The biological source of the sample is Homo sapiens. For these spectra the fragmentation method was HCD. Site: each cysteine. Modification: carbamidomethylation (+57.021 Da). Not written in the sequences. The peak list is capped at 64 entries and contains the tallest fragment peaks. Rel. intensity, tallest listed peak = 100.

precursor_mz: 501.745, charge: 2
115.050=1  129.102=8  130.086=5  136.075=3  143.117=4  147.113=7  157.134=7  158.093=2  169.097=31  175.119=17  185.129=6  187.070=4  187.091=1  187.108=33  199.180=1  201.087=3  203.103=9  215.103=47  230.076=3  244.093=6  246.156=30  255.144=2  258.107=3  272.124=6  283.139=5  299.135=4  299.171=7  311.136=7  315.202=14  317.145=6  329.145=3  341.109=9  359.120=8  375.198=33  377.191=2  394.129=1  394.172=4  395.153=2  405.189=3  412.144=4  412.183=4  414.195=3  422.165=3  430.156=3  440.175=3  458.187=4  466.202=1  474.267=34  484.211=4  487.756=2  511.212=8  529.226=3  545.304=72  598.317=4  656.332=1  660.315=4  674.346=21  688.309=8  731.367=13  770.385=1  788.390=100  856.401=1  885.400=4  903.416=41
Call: VDGGEAVEAR
Reliability: 99%
Mods: none | Intensity explained: 74% | Bonds covered: 9 of 9 | Source protein: Cingulin (CGN, Q9P2M7) | Residues: 753-762 | Taxon: Homo sapiens | Neutral mass: 1001.475 Da
What each peak is: 115.050 -> int. GG, 158.093 -> y1-NH3, 175.119 -> y1, 187.070 -> int. GE, 187.108 -> a2, 201.087 -> int. EA, 215.103 -> b2, 230.076 -> int. DGG, 244.093 -> int. GGE, 246.156 -> y2, 258.107 -> int. GEA, 272.124 -> b3, 311.136 -> b4-H2O, 329.145 -> b4, 359.120 -> int. DGGE, 375.198 -> y3, 440.175 -> b5-H2O, 458.187 -> b5, 474.267 -> y4, 511.212 -> b6-H2O, 529.226 -> b6, 545.304 -> y5, 656.332 -> y6-H2O, 674.346 -> y6, 731.367 -> y7, 770.385 -> y8-H2O, 788.390 -> y8, 885.400 -> y9-H2O, 903.416 -> y9